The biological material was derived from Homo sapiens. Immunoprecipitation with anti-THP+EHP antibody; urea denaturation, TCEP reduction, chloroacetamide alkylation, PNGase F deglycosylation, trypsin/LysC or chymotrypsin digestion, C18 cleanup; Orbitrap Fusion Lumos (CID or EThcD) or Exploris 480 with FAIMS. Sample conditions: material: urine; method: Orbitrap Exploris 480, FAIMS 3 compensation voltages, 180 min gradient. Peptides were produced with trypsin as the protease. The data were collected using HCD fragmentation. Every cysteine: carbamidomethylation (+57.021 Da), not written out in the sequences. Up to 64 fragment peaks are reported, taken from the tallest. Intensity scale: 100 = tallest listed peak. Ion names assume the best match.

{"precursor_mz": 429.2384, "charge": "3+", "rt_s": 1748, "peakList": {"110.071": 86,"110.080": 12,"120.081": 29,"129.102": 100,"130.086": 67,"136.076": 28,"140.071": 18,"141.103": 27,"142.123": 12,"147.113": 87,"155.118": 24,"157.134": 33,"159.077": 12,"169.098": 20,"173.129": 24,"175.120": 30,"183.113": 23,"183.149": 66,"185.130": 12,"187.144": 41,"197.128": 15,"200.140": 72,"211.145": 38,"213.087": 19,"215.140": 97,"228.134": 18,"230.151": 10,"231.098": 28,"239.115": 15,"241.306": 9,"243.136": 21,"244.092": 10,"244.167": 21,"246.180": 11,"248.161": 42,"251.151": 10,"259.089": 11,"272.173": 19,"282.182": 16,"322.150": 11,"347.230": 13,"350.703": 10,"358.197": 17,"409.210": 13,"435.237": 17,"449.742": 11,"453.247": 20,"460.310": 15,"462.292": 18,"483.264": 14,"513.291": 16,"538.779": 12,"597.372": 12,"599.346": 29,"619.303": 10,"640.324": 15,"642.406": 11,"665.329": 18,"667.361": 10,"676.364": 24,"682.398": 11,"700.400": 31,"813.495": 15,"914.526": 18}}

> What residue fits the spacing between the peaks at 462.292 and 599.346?
Subtraction gives 137.054, which matches the residue mass of histidine (H) (137.059).

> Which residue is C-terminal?
K, that is, lysine.

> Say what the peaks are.
147.113 y1, 248.161 y2, 462.292 y4, 599.346 y5, 700.400 y6, 350.703 y6^2, 813.495 y7, 914.526 y8, 243.136 b2, 129.102 y1-18, 130.086 y1-17, 230.151 y2-18, 682.398 y6-18, 513.291 y9-18^2, 215.140 a2, 453.247 int. TLTH, 110.071 immonium H

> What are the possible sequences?
LEETLTHTITK
Certainty: 99%

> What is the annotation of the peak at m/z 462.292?
The signal at m/z 462.292 is annotated y4: the last 4 residues (TITK), charge 1+.

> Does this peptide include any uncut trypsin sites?
No missed sites.

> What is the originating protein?
Kininogen-1 (KNG1, P01042), residues 278 to 288.

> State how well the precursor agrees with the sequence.
The theoretical m/z is 429.2381, which gives an error of +0.7 ppm.